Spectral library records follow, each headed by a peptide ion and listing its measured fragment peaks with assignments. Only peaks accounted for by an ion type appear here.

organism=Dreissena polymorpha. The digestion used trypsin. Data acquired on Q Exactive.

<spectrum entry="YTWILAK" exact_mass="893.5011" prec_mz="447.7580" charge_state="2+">
<MZ>74.060 84.081 86.097 129.102 130.086 136.076 147.113 159.092 185.129 199.180 200.140 201.123 218.150 227.175 237.123 260.139 265.119 272.176 288.135 300.171 307.189 331.234 401.218 413.256 444.318 630.398 731.447</MZ>
<intensity>2 10 24 16 6 100 16 18 2 3 4 5 19 5 29 4 7 15 12 14 3 25 9 5 12 14 9</intensity>
<assignment>"imm. T" "imm. K-NH3" "imm. L/I" "y1-H2O" "y1-NH3" "imm. Y" "y1" "imm. W" "internal-LA" "internal-IL-CO" "y2-H2O" "y2-NH3" "y2" "internal-IL" "a2" "internal-TW-CO" "b2" "internal-WI-CO" "internal-TW" "internal-WI" "y5-NH3²⁺" "y3" "internal-TWI" "internal-WIL" "y4" "y5" "y6"</assignment>
</spectrum>
Confidence in the match: good